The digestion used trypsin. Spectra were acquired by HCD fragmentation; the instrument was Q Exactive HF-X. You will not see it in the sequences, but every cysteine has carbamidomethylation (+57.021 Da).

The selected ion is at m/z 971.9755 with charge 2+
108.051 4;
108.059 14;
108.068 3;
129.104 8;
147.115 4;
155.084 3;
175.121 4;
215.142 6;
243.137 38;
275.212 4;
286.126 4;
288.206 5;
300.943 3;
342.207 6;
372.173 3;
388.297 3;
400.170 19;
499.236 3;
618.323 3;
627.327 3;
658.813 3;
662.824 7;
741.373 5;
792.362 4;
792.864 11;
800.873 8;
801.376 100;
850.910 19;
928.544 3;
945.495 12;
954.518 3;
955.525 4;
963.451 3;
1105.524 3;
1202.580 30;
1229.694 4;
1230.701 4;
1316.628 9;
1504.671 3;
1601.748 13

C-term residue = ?
Lysine [K].

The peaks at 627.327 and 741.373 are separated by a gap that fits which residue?
Spacing 114.046 -> asparagine (N), residue mass 114.043.

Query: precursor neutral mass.
1941.936 Da. Working: subtract the proton mass 1.00728 from the m/z, then multiply by 2.

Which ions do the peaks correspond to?
147.115 -> y1, 275.212 -> y2, 388.297 -> y3, 945.495 -> y8, 1105.524 -> y9, 1202.580 -> y10, 1316.628 -> y11, 658.813 -> y11^2+, 1601.748 -> y14, 801.376 -> y14^2+, 850.910 -> y15^2+, 243.137 -> b2, 342.207 -> b3, 627.327 -> b6, 741.373 -> b7, 129.104 -> y1-H2O, 792.864 -> y14-NH3^2+, 215.142 -> a2, 155.084 -> internal-PG, 286.126 -> internal-PGM, 400.170 -> internal-PGMN

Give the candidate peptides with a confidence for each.
LEVPGMNPCPNCGELKK [0.99]

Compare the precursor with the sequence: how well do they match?
The calculated m/z equals 971.9628; accordingly, the error equals +13.1 ppm.